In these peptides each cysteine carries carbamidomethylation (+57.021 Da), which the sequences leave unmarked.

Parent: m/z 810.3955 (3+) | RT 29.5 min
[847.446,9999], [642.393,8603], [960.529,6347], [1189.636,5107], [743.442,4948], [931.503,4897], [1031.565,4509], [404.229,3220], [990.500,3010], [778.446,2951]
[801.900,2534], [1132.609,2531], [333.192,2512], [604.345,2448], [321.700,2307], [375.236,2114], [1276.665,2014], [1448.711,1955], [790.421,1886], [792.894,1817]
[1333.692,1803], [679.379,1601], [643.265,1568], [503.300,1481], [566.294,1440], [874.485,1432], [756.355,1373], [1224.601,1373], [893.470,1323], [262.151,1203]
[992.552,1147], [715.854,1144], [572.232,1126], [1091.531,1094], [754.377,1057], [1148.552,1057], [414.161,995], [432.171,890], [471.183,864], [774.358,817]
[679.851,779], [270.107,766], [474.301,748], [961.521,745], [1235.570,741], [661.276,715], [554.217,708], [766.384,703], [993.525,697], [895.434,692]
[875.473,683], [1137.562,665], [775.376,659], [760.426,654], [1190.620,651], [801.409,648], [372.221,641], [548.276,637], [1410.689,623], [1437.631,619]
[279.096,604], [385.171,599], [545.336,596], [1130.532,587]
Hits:
#1 AGPPGSVLVDVSDSGCGMTPAVLSR (0.99)
Chemical formula: C101H169N29O36S2
Calculated monoisotopic mass: 2428.1726 Da
Precursor error: -3.3 ppm
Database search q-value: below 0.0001
Protein: histidine kinase (MXAN_0095, Q1DG45)
Location: 547-571
Ion assignments:
262.15,y2+
321.70,y6++
372.22,y7++
375.24,y3+
474.30,y4+
545.34,y5+
548.28,b7-H2O+
566.29,b7+
642.39,y6+
679.38,b8+
743.44,y7+
760.43,b9-H2O+
778.45,b9+
874.49,y8+
875.47,b10-H2O+
893.47,b10+
931.50,y9+
992.55,b11+
1091.53,y10+
1130.53,y11-H2O+
1148.55,y11+
1235.57,y12+
1437.63,y14+

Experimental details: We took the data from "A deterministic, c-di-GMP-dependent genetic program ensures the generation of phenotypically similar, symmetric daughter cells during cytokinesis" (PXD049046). The sample was prepared from Myxococcus xanthus. Conditions of this sample: material: cells; treatment: biotin 100 µM and cephalexin 35 µg/ml; time: 4 h; medium: 1% CTT liquid medium; extract: streptavidin enrichment of biotinylated proteins, on-bead tryptic digest. The digesting enzyme was trypsin. Spectra from Orbitrap Exploris 480, fragmentation method HCD.